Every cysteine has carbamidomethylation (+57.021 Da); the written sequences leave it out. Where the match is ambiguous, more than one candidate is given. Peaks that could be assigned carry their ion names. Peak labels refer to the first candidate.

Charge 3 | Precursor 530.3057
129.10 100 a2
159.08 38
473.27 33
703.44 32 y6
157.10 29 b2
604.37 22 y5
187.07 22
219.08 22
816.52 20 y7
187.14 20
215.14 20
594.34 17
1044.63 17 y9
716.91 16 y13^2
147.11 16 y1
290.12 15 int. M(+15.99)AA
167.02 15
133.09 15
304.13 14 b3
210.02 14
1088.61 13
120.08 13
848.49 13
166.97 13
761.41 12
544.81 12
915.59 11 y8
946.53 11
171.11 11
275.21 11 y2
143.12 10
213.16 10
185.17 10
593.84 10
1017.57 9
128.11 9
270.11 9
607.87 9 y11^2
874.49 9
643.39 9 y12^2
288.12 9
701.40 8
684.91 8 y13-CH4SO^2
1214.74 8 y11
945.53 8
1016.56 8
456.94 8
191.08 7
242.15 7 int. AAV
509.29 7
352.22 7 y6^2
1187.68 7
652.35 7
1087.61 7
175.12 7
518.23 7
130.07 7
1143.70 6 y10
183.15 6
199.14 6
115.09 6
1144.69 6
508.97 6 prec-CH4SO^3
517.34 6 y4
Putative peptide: GVM(+15.99)AAVEVIVSELKK [0.99]
PTMs: oxidation on M3
Share of listed intensity explained: 42%
Bonds covered: 12 of 14
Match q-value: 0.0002
From protein: Heat shock protein 60 (WBGene00115030, A0A8R1YK42)
Location: 137-151
Neutral mass: 1587.895 Da

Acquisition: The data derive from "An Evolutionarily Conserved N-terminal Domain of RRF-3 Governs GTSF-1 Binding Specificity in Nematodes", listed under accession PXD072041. Organisms in this study: Caenorhabditis briggsae and Pristionchus pacificus. Gravid adult lysate immunoprecipitation; short SDS-PAGE run, in-gel trypsin digestion, StageTip desalting; nano-LC C18 94 min gradient on Q Exactive Plus, top 10 data-dependent acquisition, label-free quantification with MaxQuant. Conditions of this sample: material: whole animals (gravid adults); genotype: wild type; treatment: IgG control (rabbit IgG); time: adult; extract: immunoprecipitation. The sample was digested using trypsin. MS2 spectra: HCD, acquired on Q Exactive Plus.